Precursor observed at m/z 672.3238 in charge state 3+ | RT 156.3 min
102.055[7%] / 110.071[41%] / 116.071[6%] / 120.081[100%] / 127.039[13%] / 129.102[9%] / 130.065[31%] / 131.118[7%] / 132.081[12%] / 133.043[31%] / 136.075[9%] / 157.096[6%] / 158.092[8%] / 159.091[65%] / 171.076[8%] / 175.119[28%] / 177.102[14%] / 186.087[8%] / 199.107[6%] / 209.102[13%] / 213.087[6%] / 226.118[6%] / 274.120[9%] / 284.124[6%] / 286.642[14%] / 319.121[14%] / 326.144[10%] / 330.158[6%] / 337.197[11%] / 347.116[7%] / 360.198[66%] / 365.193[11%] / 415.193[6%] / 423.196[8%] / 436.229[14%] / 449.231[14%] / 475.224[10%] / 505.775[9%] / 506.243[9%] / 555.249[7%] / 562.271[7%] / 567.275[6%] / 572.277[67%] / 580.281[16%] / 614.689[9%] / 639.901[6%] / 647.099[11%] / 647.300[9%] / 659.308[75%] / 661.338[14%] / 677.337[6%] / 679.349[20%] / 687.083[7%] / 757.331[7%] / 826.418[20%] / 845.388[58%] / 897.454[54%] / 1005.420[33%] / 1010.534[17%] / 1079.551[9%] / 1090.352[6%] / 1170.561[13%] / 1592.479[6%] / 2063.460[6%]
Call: GVAHAGSVFALC[Carbamidomethyl]WSPDGQR - very strong
Elemental formula: C88H131N27O26S; Calculated monoisotopic mass: 2013.9479 Da; Bond coverage: 14 of 18; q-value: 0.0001; From protein: Actin-interacting protein 1 (Bm13695, A0A0K0IYL8); Neutral mass: 2013.950 Da
Matched peaks:
  110.071 immonium H
  120.081 immonium F
  129.102 a(2)
  133.043 immonium C(cam)
  157.096 b(2)
  158.092 y(1)-NH3
  159.091 immonium W
  175.119 y(1)
  186.087 internal GQ
  209.102 internal AH
  213.087 internal PD
  274.120 internal LC[Carbamidomethyl]
  286.642 y(5)²⁺
  319.121 internal C[Carbamidomethyl]W-CO
  330.158 y(6)²⁺
  337.197 a(4)
  347.116 internal C[Carbamidomethyl]W
  360.198 y(3)
  365.193 b(4)
  423.196 y(7)²⁺
  436.229 b(5)
  449.231 b(10)²⁺
  475.224 y(4)
  505.775 b(11)²⁺
  555.249 y(5)-NH3
  562.271 b(7)-H2O
  572.277 y(5)
  580.281 b(7)
  659.308 y(6)
  661.338 b(8)-H2O
  679.349 b(8)
  826.418 b(9)
  845.388 y(7)
  897.454 b(10)
  1005.420 y(8)
  1010.534 b(11)
  1170.561 b(12)

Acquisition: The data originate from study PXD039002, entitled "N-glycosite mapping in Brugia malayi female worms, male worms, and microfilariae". The analysed material came from Brugia malayi. Sample details: material: whole worms; time: adult male; treatment: PNGase F deglycosylation in 18O water; extract: total tryptic peptides (no enrichment). Proteins were cut into peptides with trypsin. The instrument was Q Exactive.